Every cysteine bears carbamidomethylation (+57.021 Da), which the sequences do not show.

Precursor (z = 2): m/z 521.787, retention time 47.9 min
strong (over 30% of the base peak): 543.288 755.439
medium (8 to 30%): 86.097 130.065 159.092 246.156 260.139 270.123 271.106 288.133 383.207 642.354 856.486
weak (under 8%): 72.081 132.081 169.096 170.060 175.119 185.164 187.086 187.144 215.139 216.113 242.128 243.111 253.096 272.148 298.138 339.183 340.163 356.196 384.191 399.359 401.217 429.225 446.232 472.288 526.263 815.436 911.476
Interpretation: WTLVPAEAR
Assignment confidence: almost certain, 99%
Other candidates: n/a
Share of listed intensity explained: 81%
Cleavages seen: 7 of 8
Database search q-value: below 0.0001
Source protein: Large ribosomal subunit protein uL15 (SMACR_02651, A0A8S9A377)
Residues: 79-87
Neutral mass: 1041.559 Da
Order not fixed by the main ion series: A6-E7
Assigned peaks:
- 72.08: imm. V
- 86.10: imm. L/I
- 159.09: imm. W
- 169.10: int PA
- 175.12: y1
- 187.14: int TL-CO
- 215.14: int TL
- 246.16: y2
- 260.14: a2
- 270.12: b2-H2O
- 272.15: y5^2
- 288.13: b2
- 298.14: int PAE
- 383.21: b3-H2O
- 401.22: b3
- 446.23: y4
- 526.26: y5-NH3
- 543.29: y5
- 642.35: y6
- 755.44: y7
- 856.49: y8

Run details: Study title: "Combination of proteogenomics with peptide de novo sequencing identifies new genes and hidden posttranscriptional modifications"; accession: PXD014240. Biological source: Sordaria macrospora. Experimental condition: strain: R19027 (wild type); genotype: wild type; genome: PRJNA391581; material: mycelium; time: 7 days; medium: BMM liquid medium; method: trypsin digestion, pH 8. The proteins had been digested by trypsin.